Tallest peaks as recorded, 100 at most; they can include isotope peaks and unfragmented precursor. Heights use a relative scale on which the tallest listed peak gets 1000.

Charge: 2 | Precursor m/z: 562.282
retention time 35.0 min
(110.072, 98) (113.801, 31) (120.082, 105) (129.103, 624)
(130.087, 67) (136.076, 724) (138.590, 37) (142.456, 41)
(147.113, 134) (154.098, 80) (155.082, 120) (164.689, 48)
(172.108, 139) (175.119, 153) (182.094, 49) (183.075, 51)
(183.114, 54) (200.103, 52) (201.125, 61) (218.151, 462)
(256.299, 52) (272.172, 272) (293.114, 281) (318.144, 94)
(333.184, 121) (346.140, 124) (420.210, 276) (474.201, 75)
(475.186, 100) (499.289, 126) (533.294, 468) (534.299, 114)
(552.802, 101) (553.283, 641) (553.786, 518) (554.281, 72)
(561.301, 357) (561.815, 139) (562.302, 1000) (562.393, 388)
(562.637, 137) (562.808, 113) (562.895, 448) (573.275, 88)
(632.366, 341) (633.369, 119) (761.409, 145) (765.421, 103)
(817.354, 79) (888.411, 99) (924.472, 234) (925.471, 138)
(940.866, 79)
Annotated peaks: 147.113 y(1); 218.151 y(2); 420.210 y(4); 533.294 y(5); 632.366 y(6); 761.409 y(7); 924.472 y(8); 200.103 b(2); 129.103 y(1)-H2O; 130.087 y(1)-NH3; 201.125 y(2)-NH3; 182.094 b(2)-H2O; 183.075 b(2)-NH3; 346.140 b(3)-NH3; 474.201 b(4)-H2O; 475.186 b(4)-NH3; 573.275 b(5)-H2O; 888.411 b(8)-H2O; 172.108 a(2); 553.283 precursor-H2O++; 293.114 int(YE); 136.076 imm(Y); 534.299 y(5) iso1; 553.786 precursor-H2O++ iso1; 633.369 y(6) iso1; 925.471 y(8) iso1
Top hit: QAYEVLSDAK
Estimated confidence: 90%
Modifications: none
Molecular formula: C49H78N12O18
Calculated monoisotopic mass: 1122.5557 Da
Share of listed intensity explained: 58%
Source protein: DnaJ homolog subfamily A member 1 (DNAJA1, P31689)
Organism: Homo sapiens
Neutral mass: 1122.549 Da
Order taken from the database: Q1-A2, S7-D8

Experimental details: Derived from Homo sapiens. Fragmentation by HCD.